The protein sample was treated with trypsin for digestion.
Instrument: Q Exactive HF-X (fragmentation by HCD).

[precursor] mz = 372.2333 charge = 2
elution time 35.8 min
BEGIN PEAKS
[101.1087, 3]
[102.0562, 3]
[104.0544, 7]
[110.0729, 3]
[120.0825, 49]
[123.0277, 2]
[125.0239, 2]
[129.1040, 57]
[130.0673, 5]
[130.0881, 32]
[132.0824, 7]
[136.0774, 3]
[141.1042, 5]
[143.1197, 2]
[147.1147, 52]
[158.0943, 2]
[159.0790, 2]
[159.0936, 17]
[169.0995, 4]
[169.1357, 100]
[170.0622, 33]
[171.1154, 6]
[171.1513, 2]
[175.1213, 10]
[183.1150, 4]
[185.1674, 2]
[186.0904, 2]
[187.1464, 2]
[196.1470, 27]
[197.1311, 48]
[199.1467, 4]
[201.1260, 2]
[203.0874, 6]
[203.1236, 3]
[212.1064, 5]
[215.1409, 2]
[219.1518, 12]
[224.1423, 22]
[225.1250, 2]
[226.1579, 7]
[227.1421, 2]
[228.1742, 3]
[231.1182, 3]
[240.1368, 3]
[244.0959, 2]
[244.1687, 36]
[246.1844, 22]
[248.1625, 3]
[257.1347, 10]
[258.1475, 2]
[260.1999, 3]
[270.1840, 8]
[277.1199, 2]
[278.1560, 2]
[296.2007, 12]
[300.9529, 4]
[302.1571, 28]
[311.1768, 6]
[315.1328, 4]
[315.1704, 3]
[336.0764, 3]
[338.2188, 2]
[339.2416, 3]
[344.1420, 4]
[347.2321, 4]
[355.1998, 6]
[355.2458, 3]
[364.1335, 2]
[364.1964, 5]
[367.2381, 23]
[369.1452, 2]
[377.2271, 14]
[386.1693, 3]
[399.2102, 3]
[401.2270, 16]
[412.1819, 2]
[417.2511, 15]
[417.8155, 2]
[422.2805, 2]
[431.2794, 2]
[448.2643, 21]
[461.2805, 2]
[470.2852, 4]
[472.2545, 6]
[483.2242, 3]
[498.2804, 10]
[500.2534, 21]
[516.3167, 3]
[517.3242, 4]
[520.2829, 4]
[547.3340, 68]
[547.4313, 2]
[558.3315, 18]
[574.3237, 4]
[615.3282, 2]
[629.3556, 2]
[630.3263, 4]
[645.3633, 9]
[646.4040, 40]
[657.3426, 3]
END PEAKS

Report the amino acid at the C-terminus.
Lysine (K).

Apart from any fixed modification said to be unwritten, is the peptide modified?
Negative.

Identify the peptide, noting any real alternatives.
PVVAMVK
Certainty: 99%

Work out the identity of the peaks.
169.14 → a2
547.33 → y5
129.10 → y1-H2O
147.11 → y1
197.13 → b2
646.40 → y6
130.09 → y1-NH3
302.16 → internal VAM
367.24 → b4
246.18 → y2
448.26 → y4
401.23 → internal VVAM
377.23 → y3
296.20 → b3
498.28 → b5
270.18 → internal VVA
104.05 → M immonium
171.12 → internal VA
203.09 → internal AM
470.29 → a5
199.15 → internal VV
228.17 → y2-H2O
339.24 → a4
203.12 → internal MV-CO
101.11 → K immonium
231.12 → internal MV
171.15 → internal VV-CO
143.12 → internal VA-CO

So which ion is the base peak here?
Ion: a2. m/z: 169.1357. Corresponds to the first 2 residues (PV), charge 1+, minus CO.

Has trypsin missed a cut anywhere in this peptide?
No.

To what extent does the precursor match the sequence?
The mass error is +14.7 ppm, as the calculated m/z is 372.2278.

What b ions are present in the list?
b2, b3, b4 and b5.